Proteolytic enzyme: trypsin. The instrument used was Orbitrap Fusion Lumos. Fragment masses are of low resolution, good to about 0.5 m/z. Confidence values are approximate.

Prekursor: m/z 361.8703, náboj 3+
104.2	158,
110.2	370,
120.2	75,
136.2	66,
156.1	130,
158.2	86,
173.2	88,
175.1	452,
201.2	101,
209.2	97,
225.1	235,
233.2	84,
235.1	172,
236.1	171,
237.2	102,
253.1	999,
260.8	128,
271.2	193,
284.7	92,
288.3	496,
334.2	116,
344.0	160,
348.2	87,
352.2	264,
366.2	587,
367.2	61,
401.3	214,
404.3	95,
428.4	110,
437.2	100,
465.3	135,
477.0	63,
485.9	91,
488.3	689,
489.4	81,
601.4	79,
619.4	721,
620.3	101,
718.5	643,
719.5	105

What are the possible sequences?
1. IDHVMSLLR, probability 99%

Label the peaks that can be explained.
Imm-M 104.2
Imm-H 110.2
y1-NH3 158.2
y1 175.1
a2 or y3^2 201.2
b4^2 233.2
y2-NH3 271.2
y2 288.3
b3-H2O 348.2
b3 366.2
b3 isotope 367.2
y3 401.3
y7^2 428.4
b4 465.3
y8-H2O^2 477.0
y8^2 485.9
y4 488.3
y4 isotope 489.4
y5-H2O 601.4
y5 619.4
y5 isotope 620.3
y6 718.5
y6 isotope 719.5